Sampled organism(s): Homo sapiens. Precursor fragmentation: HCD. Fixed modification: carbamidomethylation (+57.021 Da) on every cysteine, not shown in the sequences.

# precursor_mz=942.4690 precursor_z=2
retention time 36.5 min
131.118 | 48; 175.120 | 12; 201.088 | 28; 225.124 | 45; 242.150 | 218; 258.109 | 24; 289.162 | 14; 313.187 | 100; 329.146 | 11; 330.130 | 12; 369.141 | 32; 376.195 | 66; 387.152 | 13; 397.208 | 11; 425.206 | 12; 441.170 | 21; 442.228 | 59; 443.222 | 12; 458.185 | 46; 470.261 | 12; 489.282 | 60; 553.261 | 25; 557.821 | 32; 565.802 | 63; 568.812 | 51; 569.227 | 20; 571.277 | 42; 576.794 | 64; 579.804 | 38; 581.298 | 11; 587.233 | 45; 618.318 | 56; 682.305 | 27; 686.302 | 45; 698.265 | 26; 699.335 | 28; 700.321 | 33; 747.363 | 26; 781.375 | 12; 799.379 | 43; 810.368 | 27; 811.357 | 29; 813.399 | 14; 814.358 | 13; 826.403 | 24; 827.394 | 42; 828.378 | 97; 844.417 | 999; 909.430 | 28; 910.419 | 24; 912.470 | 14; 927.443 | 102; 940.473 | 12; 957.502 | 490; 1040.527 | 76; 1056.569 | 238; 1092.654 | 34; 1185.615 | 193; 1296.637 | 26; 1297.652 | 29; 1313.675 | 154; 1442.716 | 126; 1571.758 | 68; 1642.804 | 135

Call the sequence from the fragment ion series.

Precursor record: m/z 942.4690 | charge 2+ | neutral mass 1882.923 Da.

Here is the y series, read from the C-terminus and starting from water plus a proton (19.018):
y1 175.120: +156.102 = R
y2 289.162: +114.042 = N
y3 376.195: +87.033 = S
y4 489.282: +113.087 = L/I
y5 618.318: +129.036 = E
y6 747.363: +129.045 = E
y7 844.417: +97.054 = P
y8 957.502: +113.085 = L/I
y9 1056.569: +99.067 = V
y10 1185.615: +129.046 = E
y11 1313.675: +128.060 = Q
y12 1442.716: +129.041 = E
y13 1571.758: +129.042 = E
y14 1642.804: +71.046 = A
How far from the last y ion to MH+? 241.13 = possibly L/I + Q

For the b series, read from the N-terminus and start from a proton (1.007):
b2 242.150: +241.143 = possibly L/I + Q
b3 313.187: +71.037 = A
b4 442.228: +129.041 = E
b5 571.277: +129.049 = E
b6 699.335: +128.058 = Q
b7 828.378: +129.043 = E
b8 927.443: +99.065 = V
b9 1040.527: +113.084 = L/I

Together the steps give [gap 241.143]AEEQEVLPEELSNR, with each open stretch written as its mass. L = Leu or Ile.

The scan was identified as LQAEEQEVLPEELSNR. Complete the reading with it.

LQ weighs 241.143, for the gap of 241.143.
Its calculated mass is 1882.927 Da, and the precursor gives 1882.923.

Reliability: 0.99
Labelled peaks: y1 175.12, internal-AE 201.09, b2-NH3 225.12, b2 242.15, internal-EQ 258.11, y2 289.16, b3 313.19, internal-QAE 329.15, internal-AEE 330.13, internal-EEQ-H2O 369.14, y3 376.20, internal-EEQ 387.15, b4-NH3 425.21, b4 442.23, internal-QEVL 470.26, y4 489.28, b5-H2O 553.26, b5 571.28, y5 618.32, b6-NH3 682.31, b6 699.34, y6 747.36, b7-H2O 810.37, b7-NH3 811.36, y7-H2O 826.40, y7-NH3 827.39, b7 828.38, y7 844.42, b8-H2O 909.43, b8-NH3 910.42, b8 927.44, y8-NH3 940.47, y8 957.50, b9 1040.53, y9 1056.57, y10 1185.62, y11-NH3 1296.64, y11-NH3 13C 1297.65, y11 1313.68, y12 1442.72, y13 1571.76, y14 1642.80